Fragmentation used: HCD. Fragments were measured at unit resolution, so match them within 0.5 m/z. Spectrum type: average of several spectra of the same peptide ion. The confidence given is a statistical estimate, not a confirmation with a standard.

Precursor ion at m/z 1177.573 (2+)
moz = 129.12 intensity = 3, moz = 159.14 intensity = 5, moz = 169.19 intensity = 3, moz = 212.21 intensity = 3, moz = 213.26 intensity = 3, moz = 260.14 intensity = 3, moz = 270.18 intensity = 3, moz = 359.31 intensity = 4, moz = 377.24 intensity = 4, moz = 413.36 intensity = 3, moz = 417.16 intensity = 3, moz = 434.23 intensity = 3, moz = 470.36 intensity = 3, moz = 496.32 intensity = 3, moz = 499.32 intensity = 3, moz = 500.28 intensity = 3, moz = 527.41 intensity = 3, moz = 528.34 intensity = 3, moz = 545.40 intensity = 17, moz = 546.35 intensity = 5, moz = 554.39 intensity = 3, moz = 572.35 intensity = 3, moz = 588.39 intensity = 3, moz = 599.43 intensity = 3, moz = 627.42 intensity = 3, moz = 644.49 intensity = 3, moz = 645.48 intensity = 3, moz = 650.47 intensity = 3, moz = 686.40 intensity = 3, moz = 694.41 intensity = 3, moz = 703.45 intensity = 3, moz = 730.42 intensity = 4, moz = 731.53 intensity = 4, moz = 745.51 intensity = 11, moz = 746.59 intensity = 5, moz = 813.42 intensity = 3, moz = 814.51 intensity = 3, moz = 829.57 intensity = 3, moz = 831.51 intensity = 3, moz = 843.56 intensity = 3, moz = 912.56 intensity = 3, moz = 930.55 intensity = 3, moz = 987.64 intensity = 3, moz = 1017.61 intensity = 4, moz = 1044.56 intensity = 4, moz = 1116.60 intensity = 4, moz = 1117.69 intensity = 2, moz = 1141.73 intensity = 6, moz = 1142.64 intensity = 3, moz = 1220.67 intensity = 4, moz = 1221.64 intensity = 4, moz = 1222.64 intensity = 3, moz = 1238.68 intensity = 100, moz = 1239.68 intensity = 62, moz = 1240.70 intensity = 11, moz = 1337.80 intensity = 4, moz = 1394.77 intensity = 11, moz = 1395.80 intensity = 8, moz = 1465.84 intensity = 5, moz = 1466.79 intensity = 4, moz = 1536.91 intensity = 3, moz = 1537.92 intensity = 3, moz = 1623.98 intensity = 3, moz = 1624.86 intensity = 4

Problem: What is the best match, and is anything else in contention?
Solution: GAMVWWSAAGVPPPSDTVPWSR
P(correct): 99%
Also possible: none in contention

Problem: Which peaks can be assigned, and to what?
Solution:
mz,ion
129.12,b2
159.14,W immonium
260.14,b3
359.31,b4
545.40,y4 or b5
627.42,y5-NH3
644.49,y5
703.45,a6
731.53,b6
745.51,y6
746.59,y6 13C
843.56,y7-NH3
930.55,y8-NH3
1017.61,b10
1044.56,y9
1116.60,b11
1117.69,b11 13C
1141.73,y10
1142.64,y10 13C
1220.67,y11-H2O
1221.64,y11-NH3
1222.64,y11-NH3 13C
1238.68,y11
1239.68,y11 13C
1337.80,y12
1394.77,y13
1395.80,y13 13C
1465.84,y14
1536.91,y15
1623.98,y16
1624.86,y16 13C